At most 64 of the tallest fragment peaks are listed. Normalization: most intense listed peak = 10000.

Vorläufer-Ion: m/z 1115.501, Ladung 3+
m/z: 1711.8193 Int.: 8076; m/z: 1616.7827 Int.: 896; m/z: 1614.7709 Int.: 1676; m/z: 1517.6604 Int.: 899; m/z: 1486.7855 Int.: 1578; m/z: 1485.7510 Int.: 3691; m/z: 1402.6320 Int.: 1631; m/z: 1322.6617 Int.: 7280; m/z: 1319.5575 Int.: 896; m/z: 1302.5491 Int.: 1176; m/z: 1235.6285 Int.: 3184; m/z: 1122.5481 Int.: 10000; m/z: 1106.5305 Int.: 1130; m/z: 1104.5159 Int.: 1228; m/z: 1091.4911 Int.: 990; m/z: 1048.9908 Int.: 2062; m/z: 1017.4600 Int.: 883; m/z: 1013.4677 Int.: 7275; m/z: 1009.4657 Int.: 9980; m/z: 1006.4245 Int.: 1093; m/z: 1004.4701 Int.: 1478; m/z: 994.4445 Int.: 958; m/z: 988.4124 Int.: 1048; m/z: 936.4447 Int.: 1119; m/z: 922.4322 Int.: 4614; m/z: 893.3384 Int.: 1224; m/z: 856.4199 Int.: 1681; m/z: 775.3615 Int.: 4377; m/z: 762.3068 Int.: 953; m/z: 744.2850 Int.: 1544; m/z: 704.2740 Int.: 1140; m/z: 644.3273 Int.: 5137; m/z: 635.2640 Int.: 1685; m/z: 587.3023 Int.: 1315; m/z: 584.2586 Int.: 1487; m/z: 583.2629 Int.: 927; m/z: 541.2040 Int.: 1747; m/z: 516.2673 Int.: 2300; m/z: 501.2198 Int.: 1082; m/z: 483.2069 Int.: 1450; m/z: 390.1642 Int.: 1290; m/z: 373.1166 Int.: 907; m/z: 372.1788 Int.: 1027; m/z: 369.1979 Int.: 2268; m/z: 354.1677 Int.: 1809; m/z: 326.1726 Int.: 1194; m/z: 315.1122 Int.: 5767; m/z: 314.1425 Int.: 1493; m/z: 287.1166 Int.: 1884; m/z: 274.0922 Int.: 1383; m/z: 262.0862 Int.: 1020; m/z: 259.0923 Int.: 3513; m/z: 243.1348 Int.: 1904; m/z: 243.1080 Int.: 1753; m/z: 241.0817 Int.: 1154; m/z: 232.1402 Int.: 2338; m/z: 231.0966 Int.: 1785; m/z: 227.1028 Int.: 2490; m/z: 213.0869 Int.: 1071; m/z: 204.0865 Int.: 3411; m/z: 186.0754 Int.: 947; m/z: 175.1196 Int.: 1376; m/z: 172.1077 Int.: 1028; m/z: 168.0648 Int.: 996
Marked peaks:
mz,ion
175.1196,y1
232.1402,y2
369.1979,y3
516.2673,y4
587.3023,y5
644.3273,y6
775.3615,y7
922.4322,y8
1009.4657,y9
1122.5481,y10
1235.6285,y11
1322.6617,y12
1485.7510,y13
1614.7709,y14
1711.8193,y15
856.4199,y15(2+)
936.4447,y16(2+)
1013.4677,y18(2+)
1048.9908,y19(2+)
259.0923,b2
372.1788,b3
501.2198,b4
762.3068,b6
893.3384,b7
1006.4245,b8
1319.5575,b11
1004.4701,y18-H2O(2+)
1104.5159,y20-NH3(2+)
241.0817,b2-H2O
354.1677,b3-H2O
483.2069,b4-H2O
584.2586,b5-H2O
744.2850,b6-H2O
988.4124,b8-H2O
1302.5491,b11-NH3
231.0966,a2
227.1028,PE internal
243.1080,NQ internal
243.1348,EL internal
262.0862,TC(+57.02) internal
315.1122,PGC(+57.02) internal
390.1642,PEY internal
541.2040,PGC(+57.02)PE internal
704.2740,PGC(+57.02)PEY internal
Peptide: EELETC(+57.02)MINQAPGC(+57.02)PEYSILSFMGAFHGR
Reliability: 0.99
Modifications: carbamidomethylation on C6 and carbamidomethylation on C14; Share of listed intensity explained: 82%; Cleavages seen: 24 of 28; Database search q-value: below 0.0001; Protein: 4-aminobutyrate aminotransferase, mitochondrial (ABAT, A0A6J2ELP6); Position in protein: 192-220; Taxon: Zalophus californianus; Measured neutral mass: 3343.481 Da

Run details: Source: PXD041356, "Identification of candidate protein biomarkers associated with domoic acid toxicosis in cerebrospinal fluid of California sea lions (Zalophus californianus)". Species sampled: Zalophus californianus. Sample conditions: material: cerebrospinal fluid; setting: stranded animals in rehabilitation, collected post-mortem. The peptides come from proteins digested with trypsin. Acquisition instrument: Orbitrap Fusion Lumos.